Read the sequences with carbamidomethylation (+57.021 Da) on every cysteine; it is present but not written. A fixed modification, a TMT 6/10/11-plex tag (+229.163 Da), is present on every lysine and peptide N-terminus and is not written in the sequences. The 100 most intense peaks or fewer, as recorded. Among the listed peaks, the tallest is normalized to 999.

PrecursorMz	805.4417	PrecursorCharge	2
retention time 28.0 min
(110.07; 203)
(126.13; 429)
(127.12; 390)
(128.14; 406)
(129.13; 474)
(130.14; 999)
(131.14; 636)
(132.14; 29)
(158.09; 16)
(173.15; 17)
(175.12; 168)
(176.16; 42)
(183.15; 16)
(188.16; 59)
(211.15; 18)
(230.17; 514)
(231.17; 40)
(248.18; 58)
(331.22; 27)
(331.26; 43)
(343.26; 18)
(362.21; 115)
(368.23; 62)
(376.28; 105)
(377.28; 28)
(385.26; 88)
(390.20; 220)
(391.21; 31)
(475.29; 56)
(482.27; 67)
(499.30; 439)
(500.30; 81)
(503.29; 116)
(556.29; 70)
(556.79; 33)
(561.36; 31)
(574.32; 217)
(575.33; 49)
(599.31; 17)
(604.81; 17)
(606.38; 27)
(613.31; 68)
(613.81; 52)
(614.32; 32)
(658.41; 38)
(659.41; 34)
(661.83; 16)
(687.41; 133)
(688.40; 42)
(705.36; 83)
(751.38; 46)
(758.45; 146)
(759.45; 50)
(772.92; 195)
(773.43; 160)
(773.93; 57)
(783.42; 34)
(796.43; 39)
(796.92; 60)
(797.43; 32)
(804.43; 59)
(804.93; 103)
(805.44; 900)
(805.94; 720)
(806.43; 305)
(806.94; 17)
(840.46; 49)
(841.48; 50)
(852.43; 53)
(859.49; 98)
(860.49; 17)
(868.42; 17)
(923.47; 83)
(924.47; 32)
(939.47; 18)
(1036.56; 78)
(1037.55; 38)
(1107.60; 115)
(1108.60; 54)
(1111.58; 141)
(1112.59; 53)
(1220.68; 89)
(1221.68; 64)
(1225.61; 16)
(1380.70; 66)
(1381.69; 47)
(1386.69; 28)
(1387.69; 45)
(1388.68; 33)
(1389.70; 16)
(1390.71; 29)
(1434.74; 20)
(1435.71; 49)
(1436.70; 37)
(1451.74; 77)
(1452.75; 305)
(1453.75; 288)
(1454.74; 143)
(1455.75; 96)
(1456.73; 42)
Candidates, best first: {"CLALATHDNPLR": "99%"}
Mods: only the fixed ones | Mass error: +4.9 ppm | Explained intensity: 79% | Bonds covered: 9 of 11 | Protein match: Sarcoplasmic/endoplasmic reticulum calcium ATPase 2 (ATP2A2, P16615) | Organism: Homo sapiens | Residues whose order the peaks leave open: H7-D8, P10-L11
What each peak is:
tag reporter: 130.14
p(2+): 805.44
p(2+) 13C: 805.94
tag reporter: 131.14
intact tag: 230.17
tag reporter: 129.13
y4: 499.30
tag reporter: 126.13
tag reporter: 128.14
tag reporter: 127.12
p(2+) 13C2: 806.43
b1: 390.20
b3: 574.32
H immonium: 110.07
y1: 175.12
b5: 758.45
b8: 1111.58
b4: 687.41
b2: 503.29
a1: 362.21
y10: 1107.60
b6: 859.49
y11: 1220.68
y3: 385.26
y8: 923.47
y4 13C: 500.30
y9: 1036.56
b8(2+): 556.29
b9(2+): 613.31
y4-NH3: 482.27
y11 13C: 1221.68
y3-NH3: 368.23
p-NH3(2+): 796.92
a2: 475.29
y10 13C: 1108.60
b8 13C: 1112.59
y7: 852.43
b9(2+) 13C: 613.81
b5 13C: 759.45
b6-H2O: 841.48
b3 13C: 575.33
y6: 751.38
b4 13C: 688.40
intact tag 13C: 231.17
p-H2O(2+): 796.43
y9 13C: 1037.55
a4: 659.41
b8(2+) 13C: 556.79
p-NH3(2+) 13C: 797.43
b9(2+) 13C2: 614.32
y8 13C: 924.47
b1 13C: 391.21
tag reporter 13C: 132.14
int(PL): 211.15
b6 13C: 860.49
p(2+) 13C3: 806.94
b9-NH3(2+): 604.81
y1-NH3: 158.09
int(PL-CO): 183.15

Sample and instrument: Organism of origin: Homo sapiens. Conditions of this sample: run type: fraction series; material: synovial tissue; mixed groups: rheumatoid arthritis pools and osteoarthritis pools; extract: high pH reversed-phase peptide fraction. The protease here was trypsin. MS instrument: Q Exactive | fragmentation: HCD.